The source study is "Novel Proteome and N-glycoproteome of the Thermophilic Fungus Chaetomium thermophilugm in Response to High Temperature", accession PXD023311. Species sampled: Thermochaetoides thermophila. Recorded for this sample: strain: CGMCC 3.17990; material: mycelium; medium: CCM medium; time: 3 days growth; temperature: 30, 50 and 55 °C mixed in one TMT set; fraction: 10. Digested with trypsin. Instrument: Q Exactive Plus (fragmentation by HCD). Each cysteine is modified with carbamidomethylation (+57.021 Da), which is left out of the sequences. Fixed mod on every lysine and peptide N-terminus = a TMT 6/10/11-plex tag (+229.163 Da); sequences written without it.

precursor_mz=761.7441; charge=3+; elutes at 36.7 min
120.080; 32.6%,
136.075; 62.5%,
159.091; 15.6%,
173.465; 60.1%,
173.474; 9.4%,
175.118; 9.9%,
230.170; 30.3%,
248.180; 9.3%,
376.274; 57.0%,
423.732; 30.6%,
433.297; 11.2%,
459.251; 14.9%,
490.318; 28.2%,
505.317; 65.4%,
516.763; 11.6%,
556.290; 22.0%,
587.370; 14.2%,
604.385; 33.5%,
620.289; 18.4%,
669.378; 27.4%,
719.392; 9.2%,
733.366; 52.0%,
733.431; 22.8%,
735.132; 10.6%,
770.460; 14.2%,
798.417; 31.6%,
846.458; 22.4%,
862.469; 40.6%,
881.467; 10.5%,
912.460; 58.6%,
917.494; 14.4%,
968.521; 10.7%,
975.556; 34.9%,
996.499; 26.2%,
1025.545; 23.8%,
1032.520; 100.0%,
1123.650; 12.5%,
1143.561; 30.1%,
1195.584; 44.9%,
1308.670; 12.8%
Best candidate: M[Oxidation]GADLIADYIIEEVEK, 0.99
Calculated mass: 2282.2121 Da
Precursor error: -0.7 ppm
Intensity explained: 60%
Backbone bonds with an ion: 12 of 15
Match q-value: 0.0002
Taxon: Chaetomium thermophilum
Observed mass: 2282.210 Da
Residues the ladder does not order: M1-D4
Marked peaks: y1+ 376.27, y2+ 505.32, y3+ 604.39, y4+ 733.43, y5+ 862.47, y6+ 975.56, y10++ 719.39, b4+ 620.29, b5+ 733.37, b6+ 846.46, b7+ 917.49, b8+ 1032.52, b9+ 1195.58, b10+ 1308.67, y13-NH3++ 881.47, b4-CH4SO+ 556.29, b5-CH4SO+ 669.38, b8-CH4SO+ 968.52, Imm-Y 136.08, tag ion 230.17